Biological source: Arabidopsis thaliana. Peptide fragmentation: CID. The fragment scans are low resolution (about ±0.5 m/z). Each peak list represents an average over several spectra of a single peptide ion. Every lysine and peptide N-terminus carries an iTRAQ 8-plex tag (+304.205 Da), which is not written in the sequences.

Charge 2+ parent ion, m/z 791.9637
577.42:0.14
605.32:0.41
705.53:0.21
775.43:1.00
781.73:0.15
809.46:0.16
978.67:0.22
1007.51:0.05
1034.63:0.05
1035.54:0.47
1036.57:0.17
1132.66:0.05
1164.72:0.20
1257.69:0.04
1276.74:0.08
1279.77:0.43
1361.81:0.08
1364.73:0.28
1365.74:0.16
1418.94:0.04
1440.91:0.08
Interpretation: NWVAPYPK (0.99)
Modified residues: only the fixed ones | Molecular formula: C62[13C]14H115N17[15N]2O17 | Calculated monoisotopic mass: 1581.9129 Da | Backbone bonds with an ion: 5 of 7 | Protein match: Protein YCF54, chloroplastic (YCF54, Q9LVM3) | Taxon: Arabidopsis thaliana
Peak annotations: 577.42: a2, 605.32: b2, 775.43: b4, 978.67: y6, 1007.51: a6, 1035.54: b6, 1036.57: b6 M+1, 1132.66: b7, 1164.72: y7